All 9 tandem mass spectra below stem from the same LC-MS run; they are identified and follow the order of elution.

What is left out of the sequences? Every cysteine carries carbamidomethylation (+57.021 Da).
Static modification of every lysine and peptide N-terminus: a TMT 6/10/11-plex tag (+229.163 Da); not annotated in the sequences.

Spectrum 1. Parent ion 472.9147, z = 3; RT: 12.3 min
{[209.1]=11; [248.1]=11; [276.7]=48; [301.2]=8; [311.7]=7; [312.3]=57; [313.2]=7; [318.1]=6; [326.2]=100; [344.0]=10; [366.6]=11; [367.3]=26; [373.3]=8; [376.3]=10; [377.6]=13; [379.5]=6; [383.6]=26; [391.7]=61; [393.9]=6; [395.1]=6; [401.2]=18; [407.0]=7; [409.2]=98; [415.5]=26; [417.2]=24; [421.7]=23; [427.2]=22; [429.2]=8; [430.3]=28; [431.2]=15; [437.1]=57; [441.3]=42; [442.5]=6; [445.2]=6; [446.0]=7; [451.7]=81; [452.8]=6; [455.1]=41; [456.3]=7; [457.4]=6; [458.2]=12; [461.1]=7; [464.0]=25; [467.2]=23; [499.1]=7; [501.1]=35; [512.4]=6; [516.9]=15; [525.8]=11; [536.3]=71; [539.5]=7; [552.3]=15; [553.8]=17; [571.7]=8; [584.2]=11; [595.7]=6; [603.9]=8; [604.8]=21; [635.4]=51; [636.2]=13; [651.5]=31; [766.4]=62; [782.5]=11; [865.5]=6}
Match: M[Oxidation]EEFVCK
Posterior probability: 90%
Chemical formula: C56[13C]8H103N11[15N]2O18S2
Share of listed intensity explained: 19%
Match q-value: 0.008
Protein match: Adiponectin receptor protein 2 (ADIPOR2, Q86V24)
Neutral mass: 1415.722 Da
What each peak is: {"536.3": "y2", "391.7": "y4 2+ or b4 2+", "635.4": "y3 or b3", "441.3": "b5 2+", "467.2": "p-H2O 3+", "782.5": "y4 or b4", "376.3": "y1"}

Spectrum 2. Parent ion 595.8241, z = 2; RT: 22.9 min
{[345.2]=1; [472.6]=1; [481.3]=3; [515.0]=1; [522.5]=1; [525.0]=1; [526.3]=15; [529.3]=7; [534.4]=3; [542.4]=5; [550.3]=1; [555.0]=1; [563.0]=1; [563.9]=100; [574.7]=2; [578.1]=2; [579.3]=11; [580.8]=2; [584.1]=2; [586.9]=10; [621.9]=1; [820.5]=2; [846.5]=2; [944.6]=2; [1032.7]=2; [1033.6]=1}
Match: DSLM[Oxidation]QPVR
Posterior probability: 90%
Chemical formula: C47[13C]4H88N13[15N]O16S
Share of listed intensity explained: 7%
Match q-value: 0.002
Protein match: Vacuolar protein sorting-associated protein 4A (VPS4A, Q9UN37)
Neutral mass: 1189.634 Da
What each peak is: {"586.9": "p-H2O 2+", "481.3": "y4-H2O"}

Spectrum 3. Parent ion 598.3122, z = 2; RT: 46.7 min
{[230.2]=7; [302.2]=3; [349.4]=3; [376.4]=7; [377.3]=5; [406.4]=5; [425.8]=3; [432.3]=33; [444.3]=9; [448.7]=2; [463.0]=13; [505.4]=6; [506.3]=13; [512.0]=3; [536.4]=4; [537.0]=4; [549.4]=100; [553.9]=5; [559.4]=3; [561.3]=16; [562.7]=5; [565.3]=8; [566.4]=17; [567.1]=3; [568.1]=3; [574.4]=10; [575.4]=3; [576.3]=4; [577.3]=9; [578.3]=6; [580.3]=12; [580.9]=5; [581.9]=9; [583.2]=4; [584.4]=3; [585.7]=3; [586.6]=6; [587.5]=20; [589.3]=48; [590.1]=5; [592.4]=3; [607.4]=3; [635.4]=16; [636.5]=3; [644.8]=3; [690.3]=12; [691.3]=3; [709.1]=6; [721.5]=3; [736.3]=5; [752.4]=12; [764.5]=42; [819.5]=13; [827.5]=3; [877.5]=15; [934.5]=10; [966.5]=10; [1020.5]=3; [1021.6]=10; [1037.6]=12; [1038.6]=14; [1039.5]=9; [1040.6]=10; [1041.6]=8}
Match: FEEELGSR
Posterior probability: 99%
Chemical formula: C49[13C]4H83N12[15N]O18
Share of listed intensity explained: 38%
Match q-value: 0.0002
Protein match: Ribonuclease 3 (DROSHA, Q9NRR4)
Neutral mass: 1194.610 Da
What each peak is: {"589.3": "p-H2O 2+", "764.5": "b4", "432.3": "y4", "635.4": "b3", "561.3": "y5", "877.5": "b5", "506.3": "b2", "819.5": "y7", "690.3": "y6", "934.5": "b6", "1021.6": "b7", "377.3": "b1", "607.4": "a3", "349.4": "a1", "636.5": "b3 M+1", "302.2": "y3-NH3", "691.3": "y6 M+1"}

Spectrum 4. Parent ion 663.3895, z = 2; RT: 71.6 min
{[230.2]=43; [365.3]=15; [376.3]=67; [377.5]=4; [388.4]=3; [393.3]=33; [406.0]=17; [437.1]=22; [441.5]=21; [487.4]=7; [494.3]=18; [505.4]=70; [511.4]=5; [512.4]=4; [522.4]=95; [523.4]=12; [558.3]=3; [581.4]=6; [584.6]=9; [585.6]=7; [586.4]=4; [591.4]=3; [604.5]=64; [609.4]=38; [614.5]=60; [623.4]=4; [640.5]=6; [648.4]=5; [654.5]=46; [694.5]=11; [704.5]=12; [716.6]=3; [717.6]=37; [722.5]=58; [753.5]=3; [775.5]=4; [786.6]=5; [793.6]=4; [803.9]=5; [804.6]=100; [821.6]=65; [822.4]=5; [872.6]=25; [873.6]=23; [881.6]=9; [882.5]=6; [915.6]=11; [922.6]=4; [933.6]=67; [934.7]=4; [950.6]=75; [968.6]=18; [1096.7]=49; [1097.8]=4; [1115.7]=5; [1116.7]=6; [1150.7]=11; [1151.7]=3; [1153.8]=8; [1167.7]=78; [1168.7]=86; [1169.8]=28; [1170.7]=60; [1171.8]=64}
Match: YESLVEK
Posterior probability: 99%
Chemical formula: C55[13C]8H102N10[15N]2O18
Share of listed intensity explained: 57%
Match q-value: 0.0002
Protein match: Deoxycytidine kinase (DCK, P27707)
Neutral mass: 1324.764 Da
What each peak is: {"804.6": "y5", "522.4": "b2", "950.6": "b6", "505.4": "y2", "933.6": "y6", "376.3": "y1", "821.6": "b5", "604.5": "y3", "722.5": "b4", "654.5": "p-H2O 2+", "609.4": "b3", "717.6": "y4", "393.3": "b1", "494.3": "a2", "365.3": "a1", "523.4": "b2 M+1", "704.5": "b4-H2O", "694.5": "a4", "915.6": "y6-H2O", "487.4": "y2-H2O", "581.4": "a3", "822.4": "b5 M+1", "786.6": "y5-H2O", "793.6": "a5", "922.6": "a6", "377.5": "y1 M+1", "934.7": "y6 M+1", "591.4": "b3-H2O"}

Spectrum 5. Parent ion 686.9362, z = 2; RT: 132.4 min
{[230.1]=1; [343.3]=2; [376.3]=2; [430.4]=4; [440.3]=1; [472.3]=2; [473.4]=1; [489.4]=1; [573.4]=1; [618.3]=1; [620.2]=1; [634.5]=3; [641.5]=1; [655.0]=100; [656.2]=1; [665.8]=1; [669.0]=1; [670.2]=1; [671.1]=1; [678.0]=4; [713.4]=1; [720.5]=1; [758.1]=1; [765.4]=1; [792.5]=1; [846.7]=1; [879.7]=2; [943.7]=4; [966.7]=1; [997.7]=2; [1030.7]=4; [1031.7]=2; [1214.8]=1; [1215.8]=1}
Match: LSPPM[Oxidation]LLK
Posterior probability: 90%
Chemical formula: C58[13C]8H115N11[15N]2O15S
Share of listed intensity explained: 16%
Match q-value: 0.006
Protein match: Retinoblastoma-associated protein (RB1, P06400)
Neutral mass: 1371.858 Da
What each peak is: {"943.7": "y6", "430.4": "b2", "1030.7": "y7", "678.0": "p-H2O 2+", "343.3": "b1", "376.3": "y1", "1031.7": "y7 M+1", "997.7": "b7", "489.4": "y2"}

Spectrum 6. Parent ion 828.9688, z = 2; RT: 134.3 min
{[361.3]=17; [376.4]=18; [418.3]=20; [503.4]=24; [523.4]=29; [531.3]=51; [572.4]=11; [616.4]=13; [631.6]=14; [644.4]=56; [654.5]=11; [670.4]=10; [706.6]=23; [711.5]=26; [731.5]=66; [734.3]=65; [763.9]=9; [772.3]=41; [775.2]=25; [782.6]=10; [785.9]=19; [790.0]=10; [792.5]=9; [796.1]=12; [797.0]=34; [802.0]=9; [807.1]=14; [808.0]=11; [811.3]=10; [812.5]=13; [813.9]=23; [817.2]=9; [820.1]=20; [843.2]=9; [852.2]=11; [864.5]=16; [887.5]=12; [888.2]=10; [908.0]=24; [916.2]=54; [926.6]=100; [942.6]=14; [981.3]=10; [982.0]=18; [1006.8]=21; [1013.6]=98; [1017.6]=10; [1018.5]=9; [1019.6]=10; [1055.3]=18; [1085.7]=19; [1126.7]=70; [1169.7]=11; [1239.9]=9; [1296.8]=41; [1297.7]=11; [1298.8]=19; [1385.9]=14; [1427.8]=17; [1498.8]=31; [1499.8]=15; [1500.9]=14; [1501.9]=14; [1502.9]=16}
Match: MGLLSPSGIGGVSPR
Posterior probability: 99%
Chemical formula: C69[13C]4H126N19[15N]O21S
Share of listed intensity explained: 45%
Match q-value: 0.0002
Protein match: Protein Smaug homolog 2 (SAMD4B, Q5PRF9)
Neutral mass: 1655.923 Da
What each peak is: {"926.6": "y10", "1013.6": "y11", "1126.7": "y12", "731.5": "b5", "644.4": "b4", "531.3": "b3", "1296.8": "y14", "503.4": "a3", "418.3": "b2", "820.1": "p-H2O 2+", "1298.8": "b12", "1085.7": "b9", "361.3": "b1", "1385.9": "b13", "812.5": "y9-NH3", "1297.7": "y14 M+1", "572.4": "y6", "1239.9": "y13"}

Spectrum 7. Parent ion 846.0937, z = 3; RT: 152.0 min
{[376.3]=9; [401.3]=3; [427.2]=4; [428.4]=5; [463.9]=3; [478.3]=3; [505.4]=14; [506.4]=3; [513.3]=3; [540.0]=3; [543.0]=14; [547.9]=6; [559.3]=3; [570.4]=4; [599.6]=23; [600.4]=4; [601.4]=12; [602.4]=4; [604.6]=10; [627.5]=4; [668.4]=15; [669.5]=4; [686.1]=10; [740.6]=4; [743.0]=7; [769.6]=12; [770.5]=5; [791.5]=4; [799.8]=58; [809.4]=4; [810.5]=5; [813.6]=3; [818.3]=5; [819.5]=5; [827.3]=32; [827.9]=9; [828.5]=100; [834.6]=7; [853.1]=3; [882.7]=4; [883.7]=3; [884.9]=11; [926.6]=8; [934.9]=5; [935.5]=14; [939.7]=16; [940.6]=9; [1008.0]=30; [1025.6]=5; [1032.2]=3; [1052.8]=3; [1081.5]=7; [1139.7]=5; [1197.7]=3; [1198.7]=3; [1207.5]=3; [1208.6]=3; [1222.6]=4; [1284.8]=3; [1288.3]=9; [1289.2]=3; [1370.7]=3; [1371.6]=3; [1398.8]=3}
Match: NDSSCTEALYNIGLTYEK
Posterior probability: 90%
Chemical formula: C104[13C]8H176N24[15N]2O38S
Share of listed intensity explained: 33%
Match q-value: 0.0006
Protein match: Intraflagellar transport protein 88 homolog (IFT88, Q13099)
Neutral mass: 2535.259 Da
What each peak is: {"799.8": "b12 2+", "939.7": "y6", "668.4": "y3", "505.4": "y2", "769.6": "y4", "604.6": "b9 2+", "686.1": "b10 2+", "376.3": "y1", "827.9": "b13 2+", "940.6": "y6 M+1", "743.0": "b11 2+", "770.5": "y4 M+1", "669.5": "y3 M+1", "882.7": "y5", "1207.5": "b9", "506.4": "y2 M+1", "1370.7": "b10", "1371.6": "b10 M+1", "1052.8": "y7"}

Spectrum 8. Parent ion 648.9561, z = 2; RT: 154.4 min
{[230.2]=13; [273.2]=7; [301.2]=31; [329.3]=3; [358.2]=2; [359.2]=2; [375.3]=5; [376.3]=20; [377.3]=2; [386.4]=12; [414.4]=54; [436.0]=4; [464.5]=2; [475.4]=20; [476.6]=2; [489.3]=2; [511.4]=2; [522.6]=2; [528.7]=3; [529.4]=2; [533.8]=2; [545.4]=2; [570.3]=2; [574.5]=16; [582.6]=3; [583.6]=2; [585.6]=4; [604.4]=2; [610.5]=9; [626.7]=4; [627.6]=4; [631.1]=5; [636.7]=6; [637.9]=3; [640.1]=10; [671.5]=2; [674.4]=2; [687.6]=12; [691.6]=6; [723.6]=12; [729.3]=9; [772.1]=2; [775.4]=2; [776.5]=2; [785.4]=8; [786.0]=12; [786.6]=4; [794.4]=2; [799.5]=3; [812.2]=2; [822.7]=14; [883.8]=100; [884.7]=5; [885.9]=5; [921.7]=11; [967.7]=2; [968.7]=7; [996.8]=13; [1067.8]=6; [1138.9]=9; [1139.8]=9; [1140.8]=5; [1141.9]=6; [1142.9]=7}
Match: ALPVLVVK
Posterior probability: 99%
Chemical formula: C57[13C]8H115N11[15N]2O13
Share of listed intensity explained: 65%
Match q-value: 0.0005
Protein match: Tuberin (TSC2, P49815)
Neutral mass: 1295.898 Da
What each peak is: {"883.8": "y6", "414.4": "b2", "301.2": "b1", "376.3": "y1", "475.4": "y2", "574.5": "y3", "822.7": "b6", "996.8": "y7", "687.6": "y4", "723.6": "b5", "386.4": "a2", "921.7": "b7", "640.1": "p-H2O 2+", "610.5": "b4", "273.2": "a1", "884.7": "y6 M+1", "377.3": "y1 M+1", "511.4": "b3", "476.6": "y2 M+1"}

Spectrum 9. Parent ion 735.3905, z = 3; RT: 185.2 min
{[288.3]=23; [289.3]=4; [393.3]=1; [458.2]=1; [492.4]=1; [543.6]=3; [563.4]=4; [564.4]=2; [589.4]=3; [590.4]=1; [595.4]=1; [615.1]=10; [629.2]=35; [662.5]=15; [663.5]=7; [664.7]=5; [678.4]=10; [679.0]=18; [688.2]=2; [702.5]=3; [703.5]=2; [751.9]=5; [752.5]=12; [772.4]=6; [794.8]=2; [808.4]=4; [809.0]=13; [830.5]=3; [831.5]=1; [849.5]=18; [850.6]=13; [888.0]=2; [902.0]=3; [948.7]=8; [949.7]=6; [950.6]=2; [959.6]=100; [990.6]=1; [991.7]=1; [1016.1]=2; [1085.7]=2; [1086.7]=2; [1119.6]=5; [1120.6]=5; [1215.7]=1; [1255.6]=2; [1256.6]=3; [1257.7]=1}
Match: YVAVPACEHVFIWDLR
Posterior probability: 99%
Chemical formula: C101[13C]4H155N24[15N]O25S
Share of listed intensity explained: 44%
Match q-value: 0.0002
Protein match: WD repeat-containing protein 3 (WDR3, Q9UNX4)
Neutral mass: 2203.150 Da
What each peak is: {"629.2": "b9 2+", "288.3": "y2", "849.5": "y6", "662.5": "b4", "678.4": "b10 2+", "948.7": "y7", "663.5": "b4 M+1", "949.7": "y7 M+1", "1119.6": "b8", "751.9": "b11 2+", "563.4": "b3", "808.4": "b12 2+", "543.6": "y8 2+", "589.4": "y4", "1256.6": "b9", "702.5": "y5", "830.5": "b6", "1085.7": "y8", "564.4": "b3 M+1", "990.6": "b7", "492.4": "b2", "1257.7": "b9 M+1", "590.4": "y4 M+1", "393.3": "b1"}

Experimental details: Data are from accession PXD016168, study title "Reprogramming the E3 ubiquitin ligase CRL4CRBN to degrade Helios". Sample organism: Homo sapiens. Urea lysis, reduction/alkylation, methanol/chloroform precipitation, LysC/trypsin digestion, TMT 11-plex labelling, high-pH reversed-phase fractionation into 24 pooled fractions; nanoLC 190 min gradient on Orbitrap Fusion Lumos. Recorded for this sample: run type: fraction series; strain: Jurkat; material: cells; health: T-cell acute lymphoblastic leukemia cell line; time: 4 hours; tmt channels: vehicle (DMSO) x3, ALV1 1 µM, ALV2 1 µM; fraction: 16. Digested with trypsin. The mass spectrometer used was Orbitrap Fusion Lumos, with CID as the fragmentation method. Fragment m/z values are accurate only to about 0.5.